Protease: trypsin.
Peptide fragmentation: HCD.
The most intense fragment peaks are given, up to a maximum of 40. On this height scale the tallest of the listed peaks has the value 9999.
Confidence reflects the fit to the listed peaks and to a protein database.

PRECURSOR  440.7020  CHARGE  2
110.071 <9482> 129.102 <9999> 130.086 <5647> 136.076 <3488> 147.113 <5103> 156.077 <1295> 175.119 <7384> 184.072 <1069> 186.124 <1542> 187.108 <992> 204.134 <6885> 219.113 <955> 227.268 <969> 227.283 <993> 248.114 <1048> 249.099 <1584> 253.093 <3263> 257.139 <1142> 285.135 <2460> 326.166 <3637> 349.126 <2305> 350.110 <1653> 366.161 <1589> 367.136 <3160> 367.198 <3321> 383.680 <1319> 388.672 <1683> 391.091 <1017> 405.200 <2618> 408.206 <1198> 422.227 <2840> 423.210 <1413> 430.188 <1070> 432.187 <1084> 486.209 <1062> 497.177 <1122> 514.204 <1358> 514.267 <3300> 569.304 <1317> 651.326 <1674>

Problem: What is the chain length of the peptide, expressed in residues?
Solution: Residue count: 7.

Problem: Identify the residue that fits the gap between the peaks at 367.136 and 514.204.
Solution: Subtraction gives 147.068, which matches the residue mass of phenylalanine (F) (147.068).

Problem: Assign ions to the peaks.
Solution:
  147.113 y1 +K
  204.134 y2 +G
  367.198 y3 +Y
  514.267 y4 +F
  651.326 y5 +H
  326.166 y5++
  383.680 y6++ +D
  367.136 b3 +NDH
  514.204 b4 +F
  129.102 y1-H2O
  130.086 y1-NH3
  186.124 y2-H2O
  187.108 y2-NH3
  349.126 b3-H2O
  350.110 b3-NH3
  497.177 b4-NH3
  486.209 a4
  432.187 precursor-NH3++
  253.093 int(DH)
  257.139 int(HF-CO)
  285.135 int(HF)
  110.071 immonium H
  136.076 immonium Y

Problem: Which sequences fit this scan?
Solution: NDHFYGK
Estimated confidence: 99%

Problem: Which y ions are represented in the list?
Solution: y1, y2, y3, y4, y5 and y6.

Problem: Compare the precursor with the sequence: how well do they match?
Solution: The calculated value is m/z 440.7010, and the resulting error is +2.2 ppm.

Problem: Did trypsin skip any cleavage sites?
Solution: There are none.